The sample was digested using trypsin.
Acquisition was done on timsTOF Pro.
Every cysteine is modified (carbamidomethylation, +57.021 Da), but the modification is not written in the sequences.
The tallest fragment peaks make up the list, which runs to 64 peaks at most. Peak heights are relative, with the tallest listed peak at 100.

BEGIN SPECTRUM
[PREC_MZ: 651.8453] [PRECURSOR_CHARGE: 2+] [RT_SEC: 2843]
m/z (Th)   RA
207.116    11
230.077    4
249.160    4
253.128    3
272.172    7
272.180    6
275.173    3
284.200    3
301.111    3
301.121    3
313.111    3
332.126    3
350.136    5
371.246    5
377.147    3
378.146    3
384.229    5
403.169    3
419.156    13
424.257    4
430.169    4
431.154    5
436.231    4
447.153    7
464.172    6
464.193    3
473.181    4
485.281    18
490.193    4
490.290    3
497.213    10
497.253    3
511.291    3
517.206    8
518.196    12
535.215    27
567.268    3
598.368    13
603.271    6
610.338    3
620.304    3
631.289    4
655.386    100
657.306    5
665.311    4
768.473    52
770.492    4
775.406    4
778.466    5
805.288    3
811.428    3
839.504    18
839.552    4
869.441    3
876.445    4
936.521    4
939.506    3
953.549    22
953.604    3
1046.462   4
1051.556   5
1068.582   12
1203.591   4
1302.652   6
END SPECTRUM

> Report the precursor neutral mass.
The expression (m/z − 1.00728) × 2 evaluates to 1301.676 Da.

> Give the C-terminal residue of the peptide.
R, arginine.

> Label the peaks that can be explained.
y2 272.172, y3 371.246, y4 485.281, y5 598.368, y6 655.386, y7 768.473, y8 839.504, y9 953.549, y10 1068.582, b3 350.136, b4 464.172, b5 535.215, y9-17 936.521, y10-17 1051.556, b3-18 332.126, b4-17 447.153, b5-18 517.206, b5-17 518.196, a2 207.116, internal DN 230.077, internal FDN 377.147, internal INVP 424.257

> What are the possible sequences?
1. SFDNALGINVPR | confident, 99%